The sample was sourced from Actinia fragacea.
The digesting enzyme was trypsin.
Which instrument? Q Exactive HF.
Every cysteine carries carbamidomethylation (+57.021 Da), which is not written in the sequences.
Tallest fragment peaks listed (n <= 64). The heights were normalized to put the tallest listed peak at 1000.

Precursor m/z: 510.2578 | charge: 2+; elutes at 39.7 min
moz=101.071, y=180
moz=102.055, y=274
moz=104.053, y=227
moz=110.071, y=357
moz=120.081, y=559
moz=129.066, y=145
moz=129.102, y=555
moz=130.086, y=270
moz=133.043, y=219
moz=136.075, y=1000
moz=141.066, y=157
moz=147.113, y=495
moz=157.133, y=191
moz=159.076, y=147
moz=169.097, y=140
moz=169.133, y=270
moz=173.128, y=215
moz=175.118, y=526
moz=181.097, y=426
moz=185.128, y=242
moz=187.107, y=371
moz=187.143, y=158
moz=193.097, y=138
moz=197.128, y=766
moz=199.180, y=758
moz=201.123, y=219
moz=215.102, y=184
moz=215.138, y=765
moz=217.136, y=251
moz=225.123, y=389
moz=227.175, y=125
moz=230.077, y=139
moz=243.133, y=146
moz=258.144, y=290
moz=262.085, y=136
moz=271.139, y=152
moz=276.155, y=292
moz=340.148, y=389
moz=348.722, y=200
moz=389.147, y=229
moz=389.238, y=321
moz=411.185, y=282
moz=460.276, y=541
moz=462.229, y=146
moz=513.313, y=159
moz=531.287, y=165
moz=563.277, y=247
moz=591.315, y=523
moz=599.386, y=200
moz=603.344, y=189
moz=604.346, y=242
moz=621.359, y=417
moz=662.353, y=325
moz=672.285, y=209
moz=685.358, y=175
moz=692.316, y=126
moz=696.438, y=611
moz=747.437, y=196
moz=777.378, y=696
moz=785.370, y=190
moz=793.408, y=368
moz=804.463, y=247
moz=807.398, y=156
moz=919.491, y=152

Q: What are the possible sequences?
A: ELDAMALEK [high, 99%]

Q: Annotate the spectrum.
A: a2 at 215.138, y7 at 777.378, y1-18 at 129.102, y4 at 460.276, y5 at 591.315, y1 at 147.113, b2-18 at 225.123, b3-18 at 340.148, y6 at 662.353, y3 at 389.238, y2 at 276.155, y2-18 at 258.144, b4-18 at 411.185, a1 at 102.055, y1-17 at 130.086, internal DAMA at 389.147, imm M at 104.053, b2 at 243.133

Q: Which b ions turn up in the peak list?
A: b2.

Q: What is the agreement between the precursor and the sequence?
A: The mass error is +0.5 ppm, as the calculated m/z is 510.2575.